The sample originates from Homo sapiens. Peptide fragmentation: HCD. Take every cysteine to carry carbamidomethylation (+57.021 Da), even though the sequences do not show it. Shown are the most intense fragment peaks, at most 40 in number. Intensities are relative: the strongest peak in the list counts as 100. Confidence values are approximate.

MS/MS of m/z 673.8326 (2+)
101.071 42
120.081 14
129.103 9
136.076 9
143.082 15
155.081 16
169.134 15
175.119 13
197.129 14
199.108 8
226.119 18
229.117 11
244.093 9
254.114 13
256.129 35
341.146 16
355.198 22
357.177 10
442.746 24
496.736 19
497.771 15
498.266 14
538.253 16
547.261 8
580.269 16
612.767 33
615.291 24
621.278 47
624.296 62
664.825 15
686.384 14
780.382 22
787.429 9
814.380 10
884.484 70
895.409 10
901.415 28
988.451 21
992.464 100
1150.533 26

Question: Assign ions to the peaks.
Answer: internal PG at 155.081 | a2 at 169.134 | y1 at 175.119 | b2 at 197.129 | internal TP at 199.108 | internal PGT at 256.129 | b4 at 355.198 | y10(2+) at 496.736 | y11-18(2+) at 538.253 | y11(2+) at 547.261 | y6 at 580.269 | y13-18(2+) at 615.291 | y13(2+) at 624.296 | parent-18(2+) at 664.825 | y8 at 780.382 | y9 at 895.409 | y10 at 992.464 | y12 at 1150.533

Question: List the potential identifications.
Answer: VPGTPDSLSSGSSR
Match confidence: 99%

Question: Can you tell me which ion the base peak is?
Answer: The ion y10 accounts for m/z 992.464: the last 10 residues (PDSLSSGSSR), charge 1+.

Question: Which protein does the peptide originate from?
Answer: Stomatin-like protein 2, mitochondrial (STOML2, Q9UJZ1), residues 324 to 337.

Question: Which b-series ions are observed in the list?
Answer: b2 and b4.

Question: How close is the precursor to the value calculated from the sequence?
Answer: Using the theoretical m/z of 673.8310, one obtains an error of +2.4 ppm.